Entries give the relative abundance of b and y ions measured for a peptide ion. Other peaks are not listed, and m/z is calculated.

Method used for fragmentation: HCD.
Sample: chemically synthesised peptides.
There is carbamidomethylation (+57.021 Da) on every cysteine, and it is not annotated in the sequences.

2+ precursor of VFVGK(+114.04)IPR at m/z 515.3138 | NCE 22
175.1190[13][y1] 247.1441[67][b2] 272.1717[18][y2] 346.2125[16][b3] 385.2558[9][y3]
392.2454[55][y6++] 465.7796[25][y7++] 627.3937[5][y4] 645.3719[7][b5] 684.4152[64][y5]
758.4559[13][b6] 783.4835[100][y6] 930.5519[8][y7]

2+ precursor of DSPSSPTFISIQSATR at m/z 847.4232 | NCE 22
175.1190[1][y1] 276.1666[2][y2] 347.2037[2][y3] 387.1510[3][b4] 434.2358[5][y4]
474.1831[9][b5] 562.2944[7][y5] 610.8353[13][y11++] 654.3513[6][y12++] 672.2835[2][b7]
675.3784[4][y6] 746.3937[100][y14++] 762.4105[27][y7] 789.9097[4][y15++] 819.3519[5][b8]
875.4945[12][y8] 932.4360[9][b9] 1019.4680[1][b10] 1022.5629[4][y9] 1123.6106[2][y10]
1132.5521[2][b11] 1220.6633[44][y11] 1260.6107[1][b12] 1307.6954[5][y12] 1394.7274[3][y13]

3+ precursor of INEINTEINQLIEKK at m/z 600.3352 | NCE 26
147.1128[3][y1] 228.1343[28][b2] 275.2078[7][y2] 357.1768[19][b3] 404.2504[5][y3]
436.7636[2][y7++] 470.2609[2][b4] 493.3057[3][y8++] 517.3344[5][y4] 557.8270[3][y9++]
608.3508[9][y10++] 630.4185[4][y5] 665.3723[63][y11++] 721.9143[42][y12++] 758.4771[2][y6]
786.4356[87][y13++] 814.3941[3][b7] 826.9464[4][b14++] 843.4570[100][y14++] 872.5200[8][y7]
985.6041[6][y8] 1114.6466[3][y9] 1215.6943[3][y10] 1329.7373[4][y11]

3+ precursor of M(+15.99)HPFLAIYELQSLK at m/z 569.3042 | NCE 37
147.1128[24][y1] 260.1969[13][y2] 265.1150[27][b4++] 285.1016[81][b2] 321.6570[1][b5++]
347.2289[49][y3] 357.1756[5][b6++] 359.2107[4][y6++] 382.1544[5][b3] 440.7424[2][y7++]
475.2875[24][y4] 529.2228[37][b4] 588.3715[61][y5] 616.3126[2][b10++] 642.3068[52][b5]
713.3439[100][b6] 717.4141[54][y6] 826.4280[25][b7] 880.4775[52][y7] 989.4913[2][b8]
993.5615[5][y8] 1064.5986[1][y9] 1118.5339[2][b9]

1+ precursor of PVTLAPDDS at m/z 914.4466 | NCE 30
197.1284[33][b2] 221.0768[1][y2] 298.1761[88][b3] 336.1038[3][y3] 411.2602[68][b4]
433.1565[100][y4] 482.2973[59][b5] 504.1936[41][y5] 579.3501[3][b6] 617.2777[2][y6]
694.3770[4][b7] 718.3254[2][y7] 809.4039[3][b8]

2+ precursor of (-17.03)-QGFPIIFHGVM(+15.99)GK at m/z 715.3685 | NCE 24
147.1128[3][y1] 204.1343[11][y2] 316.1292[1][b3] 351.1697[11][y3] 413.1819[25][b4]
450.2381[2][y4] 452.7391[8][y8++] 507.2596[28][y5] 526.2660[65][b5] 557.8075[100][y10++]
631.3417[11][y11++] 639.3501[40][b6] 644.3185[45][y6] 786.4185[5][b7] 791.3868[75][y7]
904.4709[60][y8] 923.4774[12][b8] 980.4988[3][b9] 1017.5550[9][y9] 1079.5673[10][b10]
1226.6027[8][b11] 1283.6241[3][b12]

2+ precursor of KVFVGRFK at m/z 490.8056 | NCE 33
147.1128[4][y1] 228.1707[5][b2] 294.1812[1][y2] 375.2391[2][b3] 377.2239[3][y6++]
426.7581[4][y7++] 507.3038[15][y4] 606.3722[18][y5] 753.4406[100][y6] 852.5090[41][y7]

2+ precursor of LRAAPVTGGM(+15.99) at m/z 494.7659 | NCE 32
166.0532[100][y1] 223.0747[62][y2] 255.1634[6][b5++] 270.1924[4][b2] 280.0962[41][y3]
341.2296[4][b3] 355.2214[2][b7++] 381.1439[32][y4] 383.7321[2][b8++] 412.2667[31][b4]
480.2122[1][y5] 509.3195[4][b5] 577.2650[12][y6] 608.3879[63][b6] 709.4355[44][b7]
766.4570[38][b8] 823.4785[57][b9]

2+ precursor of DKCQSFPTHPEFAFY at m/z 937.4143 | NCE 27
182.0812[6][y1] 244.1292[14][b2] 329.1496[19][y2] 400.1867[2][y3] 404.1598[16][b3]
532.2184[10][b4] 547.2551[3][y4] 551.2427[3][b9++] 619.2504[7][b5] 664.2904[11][b11++]
737.8246[24][b12++] 766.3188[25][b6] 773.3505[100][y6] 815.8534[4][y13++] 846.8774[54][b14++]
879.9009[9][y14++] 910.4094[9][y7] 964.4193[3][b8] 1011.4570[2][y8] 1101.4781[40][b9]
1108.5098[52][y9] 1255.5782[12][y10] 1327.5736[4][b11] 1342.6102[11][y11] 1470.6688[3][y12]

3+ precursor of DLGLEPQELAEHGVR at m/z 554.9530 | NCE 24
229.1183[17][b2] 286.1397[14][b3] 399.2238[5][b4] 468.2677[1][y4] 528.2664[5][b5]
568.2964[61][y10++] 597.3104[1][y5] 632.8177[25][y11++] 668.3475[2][y6] 689.3597[9][y12++]
717.8704[100][y13++] 781.4315[1][y7] 910.4741[1][y8] 1135.5854[2][y10]

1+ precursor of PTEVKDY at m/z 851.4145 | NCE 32
199.1077[19][b2] 328.1503[100][b3] 425.2031[46][y3] 427.2187[54][b4] 524.2715[10][y4]
555.3137[15][b5] 653.3141[5][y5] 670.3406[18][b6] 754.3618[3][y6]

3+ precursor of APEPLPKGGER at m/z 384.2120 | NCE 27
169.0972[9][b2] 175.1190[4][y1] 273.6534[2][y5++] 298.1397[3][b3] 322.1797[51][y6++]
378.7218[8][y7++] 418.2045[39][y4] 427.2481[100][y8++] 491.7694[13][y9++] 508.2766[2][b5]
540.2958[24][y10++] 546.2994[9][y5] 643.3522[67][y6] 756.4363[3][y7] 853.4890[22][y8]

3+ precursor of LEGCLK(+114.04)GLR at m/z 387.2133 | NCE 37
175.1190[44][y1] 243.1339[12][b2] 288.2030[9][y2] 294.1848[1][y4++] 300.1554[4][b3]
345.2245[100][y3] 350.7269[2][y5++] 430.7422[2][y6++] 460.1860[1][b4] 587.3624[37][y4]
700.4464[26][y5] 860.4771[8][y6] 917.4985[3][y7]

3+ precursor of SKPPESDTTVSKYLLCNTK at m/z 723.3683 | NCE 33
147.1128[13][y1] 216.1343[46][b2] 248.1605[7][y2] 362.2034[11][y3] 520.2839[5][y8++]
522.2341[26][y4] 563.7999[8][y9++] 635.3181[24][y5] 714.3818[10][y12++] 748.4022[26][y6]
815.4113[13][y14++] 879.9326[11][y15++] 911.4655[46][y7] 928.4589[56][y16++] 976.9854[100][y17++]
1039.5604[8][y8] 1042.5051[8][b10] 1126.5925[23][y9] 1326.7086[5][y11]